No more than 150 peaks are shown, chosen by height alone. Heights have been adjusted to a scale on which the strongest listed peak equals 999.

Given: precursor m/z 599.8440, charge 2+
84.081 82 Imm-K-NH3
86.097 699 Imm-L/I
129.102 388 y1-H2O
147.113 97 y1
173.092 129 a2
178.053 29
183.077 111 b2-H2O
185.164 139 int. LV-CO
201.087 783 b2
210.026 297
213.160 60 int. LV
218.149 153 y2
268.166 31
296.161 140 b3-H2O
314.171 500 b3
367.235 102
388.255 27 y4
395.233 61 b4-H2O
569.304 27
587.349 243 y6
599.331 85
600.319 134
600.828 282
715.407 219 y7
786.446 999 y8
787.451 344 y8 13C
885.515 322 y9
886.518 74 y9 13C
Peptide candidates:
- EALVAQAQAVAK 99%
Elemental formula: C52H91N15O17 | Bond coverage: 8 of 11 | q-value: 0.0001 | Protein: Arabinose 5-phosphate isomerase (PP_1806, Q88LX1) | Position in protein: 11-22 | Taxon: Pseudomonas putida | Precursor neutral mass: 1197.673 Da | Residues the ladder does not order: E1-A2, A7-Q8, A9-V10

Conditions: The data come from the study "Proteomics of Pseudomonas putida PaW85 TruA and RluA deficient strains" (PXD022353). The sample material stems from Pseudomonas putida KT2440. Experimental condition: strain: PaW85 (KT2440 isogenic); material: whole cells; genotype: wild type; medium: M9 glucose + casamino acids; time: mid-log phase. For digestion, trypsin was used. The instrument used was LTQ Orbitrap XL.